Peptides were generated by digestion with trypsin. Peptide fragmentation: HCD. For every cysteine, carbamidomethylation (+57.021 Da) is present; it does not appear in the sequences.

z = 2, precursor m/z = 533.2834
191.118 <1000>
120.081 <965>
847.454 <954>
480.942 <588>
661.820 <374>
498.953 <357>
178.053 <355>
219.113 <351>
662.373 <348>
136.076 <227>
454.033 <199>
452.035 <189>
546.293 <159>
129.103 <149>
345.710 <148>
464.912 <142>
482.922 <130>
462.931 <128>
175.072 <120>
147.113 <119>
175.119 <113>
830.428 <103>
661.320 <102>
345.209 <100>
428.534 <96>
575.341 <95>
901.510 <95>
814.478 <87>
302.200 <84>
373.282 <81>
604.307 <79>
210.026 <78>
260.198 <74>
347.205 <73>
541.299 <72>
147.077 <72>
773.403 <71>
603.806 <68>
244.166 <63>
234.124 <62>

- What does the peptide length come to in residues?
  Residue count: 10.

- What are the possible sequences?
  #1 AFGQSSDLLK (99%)

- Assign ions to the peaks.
  147.113 is y1, 260.198 is y2, 373.282 is y3, 575.341 is y5, 662.373 is y6, 847.454 is y8, 219.113 is b2, 129.103 is y1-18, 773.403 is y7-17, 830.428 is y8-17, 191.118 is a2, 147.077 is int SS-28, 175.072 is int SS, 120.081 is imm(F)

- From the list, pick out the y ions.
  y1, y2, y3, y5, y6 and y8.

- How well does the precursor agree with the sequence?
  The mass error is +1.9 ppm, as the calculated m/z is 533.2824.

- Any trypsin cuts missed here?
  None present.